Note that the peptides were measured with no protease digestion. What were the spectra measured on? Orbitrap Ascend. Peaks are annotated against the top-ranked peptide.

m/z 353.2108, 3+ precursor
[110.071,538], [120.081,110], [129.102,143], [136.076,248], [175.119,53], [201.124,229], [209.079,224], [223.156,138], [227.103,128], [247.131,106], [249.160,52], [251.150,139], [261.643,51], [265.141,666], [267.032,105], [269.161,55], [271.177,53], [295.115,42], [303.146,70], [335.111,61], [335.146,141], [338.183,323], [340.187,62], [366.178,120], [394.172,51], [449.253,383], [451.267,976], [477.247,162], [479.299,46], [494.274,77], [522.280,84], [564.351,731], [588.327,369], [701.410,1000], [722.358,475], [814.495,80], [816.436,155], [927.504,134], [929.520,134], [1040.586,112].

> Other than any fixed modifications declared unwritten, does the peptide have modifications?
No, there is none to report.

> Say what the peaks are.
451.267 y3
564.351 y4
701.410 y5
814.495 y6
929.520 y7
494.274 b4
271.177 y2-NH3
227.103 b2-NH3
340.187 b3-NH3
477.247 b4-NH3
223.156 internal-IH-CO
251.150 internal-IH
366.178 internal-DIH
110.071 H immonium
136.076 Y immonium

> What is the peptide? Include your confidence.
KDIHIYRL (99%)

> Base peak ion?
At m/z 701.410 the ion is y5, which denotes the last 5 residues (HIYRL), charge 1+.